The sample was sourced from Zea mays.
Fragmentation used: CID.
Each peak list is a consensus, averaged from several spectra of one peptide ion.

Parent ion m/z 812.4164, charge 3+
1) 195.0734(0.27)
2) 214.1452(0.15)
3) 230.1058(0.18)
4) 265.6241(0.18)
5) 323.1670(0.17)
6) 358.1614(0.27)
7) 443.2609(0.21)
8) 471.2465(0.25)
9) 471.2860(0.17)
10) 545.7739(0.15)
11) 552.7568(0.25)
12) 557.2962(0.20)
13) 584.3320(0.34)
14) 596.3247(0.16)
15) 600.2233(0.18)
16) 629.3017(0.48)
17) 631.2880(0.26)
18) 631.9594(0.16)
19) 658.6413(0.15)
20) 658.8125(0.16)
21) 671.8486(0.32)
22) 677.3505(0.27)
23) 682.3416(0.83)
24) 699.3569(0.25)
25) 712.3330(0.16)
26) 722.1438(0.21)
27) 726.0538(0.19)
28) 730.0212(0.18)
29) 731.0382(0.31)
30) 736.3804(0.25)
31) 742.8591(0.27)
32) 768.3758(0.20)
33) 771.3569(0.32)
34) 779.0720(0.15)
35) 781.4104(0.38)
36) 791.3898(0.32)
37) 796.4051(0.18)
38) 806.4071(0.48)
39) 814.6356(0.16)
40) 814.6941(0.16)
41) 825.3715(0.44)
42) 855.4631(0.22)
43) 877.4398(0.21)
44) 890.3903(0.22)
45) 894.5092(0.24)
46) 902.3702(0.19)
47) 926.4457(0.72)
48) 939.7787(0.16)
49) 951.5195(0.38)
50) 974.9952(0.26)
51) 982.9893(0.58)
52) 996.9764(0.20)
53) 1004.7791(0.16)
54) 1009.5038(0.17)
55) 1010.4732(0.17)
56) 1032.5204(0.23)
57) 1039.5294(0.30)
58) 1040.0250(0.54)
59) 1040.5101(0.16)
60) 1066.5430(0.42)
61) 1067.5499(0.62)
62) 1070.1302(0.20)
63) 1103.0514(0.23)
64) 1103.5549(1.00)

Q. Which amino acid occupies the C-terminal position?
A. Arginine, written R.

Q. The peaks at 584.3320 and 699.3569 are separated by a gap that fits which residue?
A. The interval measures 115.0249 and matches aspartate (D), residue mass 115.0269.

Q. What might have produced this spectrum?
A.
#1 TQQLLDRPC(+57.02)SGIN(+0.98)GLVSSFVSR [99%]

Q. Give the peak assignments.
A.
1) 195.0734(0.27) ?
2) 214.1452(0.15) ?
3) 230.1058(0.18) b2
4) 265.6241(0.18) ?
5) 323.1670(0.17) ?
6) 358.1614(0.27) b3
7) 443.2609(0.21) a4
8) 471.2465(0.25) b4
9) 471.2860(0.17) ?
10) 545.7739(0.15) ?
11) 552.7568(0.25) ?
12) 557.2962(0.20) ?
13) 584.3320(0.34) b5
14) 596.3247(0.16) ?
15) 600.2233(0.18) ?
16) 629.3017(0.48) ?
17) 631.2880(0.26) ?
18) 631.9594(0.16) ?
19) 658.6413(0.15) ?
20) 658.8125(0.16) ?
21) 671.8486(0.32) ?
22) 677.3505(0.27) ?
23) 682.3416(0.83) y6
24) 699.3569(0.25) b6
25) 712.3330(0.16) ?
26) 722.1438(0.21) ?
27) 726.0538(0.19) ?
28) 730.0212(0.18) ?
29) 731.0382(0.31) ?
30) 736.3804(0.25) ?
31) 742.8591(0.27) b13^2
32) 768.3758(0.20) ?
33) 771.3569(0.32) b14^2
34) 779.0720(0.15) ?
35) 781.4104(0.38) y7
36) 791.3898(0.32) ?
37) 796.4051(0.18) ?
38) 806.4071(0.48) precursor-H2O^3
39) 814.6356(0.16) ?
40) 814.6941(0.16) ?
41) 825.3715(0.44) ?
42) 855.4631(0.22) b7
43) 877.4398(0.21) b16^2
44) 890.3903(0.22) ?
45) 894.5092(0.24) y8
46) 902.3702(0.19) ?
47) 926.4457(0.72) y17^2
48) 939.7787(0.16) ?
49) 951.5195(0.38) y9
50) 974.9952(0.26) ?
51) 982.9893(0.58) y18^2
52) 996.9764(0.20) ?
53) 1004.7791(0.16) ?
54) 1009.5038(0.17) ?
55) 1010.4732(0.17) ?
56) 1032.5204(0.23) ?
57) 1039.5294(0.30) y19^2
58) 1040.0250(0.54) y19^2+i
59) 1040.5101(0.16) y19^2+2i
60) 1066.5430(0.42) y10
61) 1067.5499(0.62) ?
62) 1070.1302(0.20) ?
63) 1103.0514(0.23) ?
64) 1103.5549(1.00) y20^2

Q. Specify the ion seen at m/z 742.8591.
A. Identity of m/z 742.8591: b13^2 - the first 13 residues (TQQLLDRPCSGIN), charge 2+.

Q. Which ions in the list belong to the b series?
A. b2, b3, b4, b5, b6, b7, b13, b14 and b16.